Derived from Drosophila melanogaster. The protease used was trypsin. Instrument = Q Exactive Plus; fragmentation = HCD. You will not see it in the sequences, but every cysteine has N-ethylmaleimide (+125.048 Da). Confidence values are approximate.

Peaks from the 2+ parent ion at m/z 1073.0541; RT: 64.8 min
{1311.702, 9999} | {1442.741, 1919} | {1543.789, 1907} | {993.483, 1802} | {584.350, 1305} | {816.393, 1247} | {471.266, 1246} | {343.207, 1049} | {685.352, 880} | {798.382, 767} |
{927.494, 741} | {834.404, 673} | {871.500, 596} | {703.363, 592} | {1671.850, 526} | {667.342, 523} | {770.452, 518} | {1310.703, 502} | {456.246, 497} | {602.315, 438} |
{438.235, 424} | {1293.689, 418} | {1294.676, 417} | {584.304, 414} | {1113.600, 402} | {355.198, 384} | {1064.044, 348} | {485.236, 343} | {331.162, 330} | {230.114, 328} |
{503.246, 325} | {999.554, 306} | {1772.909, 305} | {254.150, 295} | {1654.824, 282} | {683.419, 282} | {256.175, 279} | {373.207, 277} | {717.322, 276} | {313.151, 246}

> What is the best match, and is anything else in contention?
1. VTATTQTMPTNQTSVIQSTK(+8): 99%

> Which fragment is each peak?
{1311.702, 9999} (y12) | {1442.741, 1919} (y13) | {1543.789, 1907} (y14) | {993.483, 1802} (?) | {584.350, 1305} (y5) | {816.393, 1247} (b8-H2O) | {471.266, 1246} (y4) | {343.207, 1049} (y3) | {685.352, 880} (b7-H2O) | {798.382, 767} (?) |
{927.494, 741} (?) | {834.404, 673} (b8) | {871.500, 596} (y8) | {703.363, 592} (b7) | {1671.850, 526} (y15) | {667.342, 523} (?) | {770.452, 518} (y7) | {1310.703, 502} (?) | {456.246, 497} (b5-H2O) | {602.315, 438} (b6) |
{438.235, 424} (?) | {1293.689, 418} (y12-H2O) | {1294.676, 417} (y12-NH3) | {584.304, 414} (b6-H2O) | {1113.600, 402} (y10) | {355.198, 384} (b4-H2O) | {1064.044, 348} (precursor-H2O^2) | {485.236, 343} (?) | {331.162, 330} (internal-TTQ) | {230.114, 328} (internal-TQ) |
{503.246, 325} (?) | {999.554, 306} (y9) | {1772.909, 305} (y16) | {254.150, 295} (b3-H2O) | {1654.824, 282} (y15-NH3) | {683.419, 282} (y6) | {256.175, 279} (y2) | {373.207, 277} (b4) | {717.322, 276} (?) | {313.151, 246} (internal-PTN)

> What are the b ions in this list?
b4, b6, b7 and b8.

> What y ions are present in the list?
y2, y3, y4, y5, y6, y7, y8, y9, y10, y12, y13, y14, y15 and y16.

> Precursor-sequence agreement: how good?
The theoretical m/z is 1073.0510, which gives an error of +2.9 ppm.